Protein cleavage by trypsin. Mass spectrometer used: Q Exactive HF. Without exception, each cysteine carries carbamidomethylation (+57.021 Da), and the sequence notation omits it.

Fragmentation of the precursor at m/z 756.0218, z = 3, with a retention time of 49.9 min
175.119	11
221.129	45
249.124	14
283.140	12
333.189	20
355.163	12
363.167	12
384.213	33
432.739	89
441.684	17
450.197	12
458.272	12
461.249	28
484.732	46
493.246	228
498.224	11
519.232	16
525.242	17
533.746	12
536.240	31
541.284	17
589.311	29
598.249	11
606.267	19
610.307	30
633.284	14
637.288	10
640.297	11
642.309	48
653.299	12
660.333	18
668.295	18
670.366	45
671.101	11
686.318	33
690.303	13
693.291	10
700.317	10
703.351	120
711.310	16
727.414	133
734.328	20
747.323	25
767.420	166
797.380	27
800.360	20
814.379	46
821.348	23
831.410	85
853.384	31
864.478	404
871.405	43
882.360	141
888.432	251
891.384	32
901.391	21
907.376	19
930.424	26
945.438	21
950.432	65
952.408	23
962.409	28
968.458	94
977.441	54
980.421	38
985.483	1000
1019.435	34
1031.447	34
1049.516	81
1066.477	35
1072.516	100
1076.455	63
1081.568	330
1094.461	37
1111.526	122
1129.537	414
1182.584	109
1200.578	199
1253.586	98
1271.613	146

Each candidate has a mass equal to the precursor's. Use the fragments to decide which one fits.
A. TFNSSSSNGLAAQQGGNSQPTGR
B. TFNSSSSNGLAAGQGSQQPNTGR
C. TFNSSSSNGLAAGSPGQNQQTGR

Answer: C

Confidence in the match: confident
Marked peaks: 175.119: y1, 221.129: a2, 249.124: b2, 283.140: internal PGQ, 333.189: y3, 363.167: b3, 450.197: b4, 461.249: y4, 484.732: y9-17(2+), 493.246: y9(2+), 525.242: internal PGQNQ, 589.311: y5, 653.299: internal PGQNQQ, 686.318: y6-17, 693.291: b7-18, 703.351: y6, 814.379: y7-17, 831.410: y7, 871.405: y8-17, 882.360: b9, 888.432: y8, 968.458: y9-17, 977.441: b10-18, 985.483: y9, 1066.477: b11, 1072.516: y10, 1111.526: y11-18, 1129.537: y11, 1200.578: y12, 1271.613: y13